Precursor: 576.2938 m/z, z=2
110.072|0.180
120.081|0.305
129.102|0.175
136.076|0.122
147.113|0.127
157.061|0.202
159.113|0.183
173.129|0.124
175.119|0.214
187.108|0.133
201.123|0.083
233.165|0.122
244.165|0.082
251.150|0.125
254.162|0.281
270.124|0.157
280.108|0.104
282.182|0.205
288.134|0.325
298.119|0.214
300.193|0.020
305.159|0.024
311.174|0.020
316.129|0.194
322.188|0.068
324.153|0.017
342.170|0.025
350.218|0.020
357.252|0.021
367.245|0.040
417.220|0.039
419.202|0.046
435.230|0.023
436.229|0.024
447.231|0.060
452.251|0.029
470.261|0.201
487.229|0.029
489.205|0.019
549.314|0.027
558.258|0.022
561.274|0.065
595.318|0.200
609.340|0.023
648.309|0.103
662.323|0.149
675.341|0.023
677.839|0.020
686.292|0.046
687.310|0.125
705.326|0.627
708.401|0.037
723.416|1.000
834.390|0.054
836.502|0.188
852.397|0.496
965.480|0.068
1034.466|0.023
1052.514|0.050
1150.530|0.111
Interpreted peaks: y1 +R = 175.119 | y4 +GNT = 447.231 | y5 +N = 561.274 | y6 +S = 648.309 | y7 +G = 705.326 | y8 +F = 852.397 | y9 +L = 965.480 | y10 +S = 1052.514 | b2 +VS = 187.108 | b3 +L = 300.193 | y8-H2O = 834.390 | b3-H2O = 282.182 | a2 = 159.113 | imm(F) = 120.081
Suggested sequence: VSLFGSNGNTR
Estimated confidence: very high
Mods: none; Formula: C48H78N16O17; Monoisotopic mass: 1150.5731 Da; Precursor mass error: -0.0 ppm; Explained intensity: 33%; From protein: Inactive pancreatic lipase-related protein 1 (Pnliprp1, Q5BKQ4); Residues: 375-385; Species: Mus musculus; Measured neutral mass: 1150.573 Da; Residues the ladder does not order: G8-T10

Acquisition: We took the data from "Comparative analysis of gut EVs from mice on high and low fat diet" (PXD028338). Species of origin: Mus musculus. Conditions of this sample: material: small intestine-derived extracellular vesicles; treatment: high-fat diet; extract: ultracentrifugation and sucrose cushion EV pellet. Proteins were subjected to digestion with trypsin. Mass spectrometer: Q Exactive HF.